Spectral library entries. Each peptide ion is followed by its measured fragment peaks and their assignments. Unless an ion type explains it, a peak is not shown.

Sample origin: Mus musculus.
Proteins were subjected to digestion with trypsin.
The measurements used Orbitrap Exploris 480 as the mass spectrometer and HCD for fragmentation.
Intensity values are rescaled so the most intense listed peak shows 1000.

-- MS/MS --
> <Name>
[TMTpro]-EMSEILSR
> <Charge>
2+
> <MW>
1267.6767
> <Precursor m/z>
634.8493
mass height label
102.056 72 imm(E)
104.054 29 imm(M)
112.088 178 imm(R-NH3)
157.109 31 y1-H2O
158.093 216 y1-NH3
175.120 1000 y1
244.141 38 y2-H2O
245.125 216 y2-NH3
262.152 142 y2
305.215 391 cleaved tag
312.156 26 SEI-H2O internal
330.113 72 MSE-H2O internal
330.167 64 SEI internal
348.123 71 MSE internal
358.210 109 y3-NH3
375.236 100 y3
406.263 36 a1
434.258 240 b1
461.209 81 MSEI internal
488.320 484 y4
565.299 125 b2
617.364 36 y5
625.843 74 parent-H2O++
652.333 170 b3
704.397 96 y6
753.381 86 a4
763.366 61 b4-H2O
781.375 835 b4
817.426 27 y7-H2O
835.438 443 y7
866.464 63 a5
894.461 369 b5
1007.544 80 b6
Confidence: firm, 99%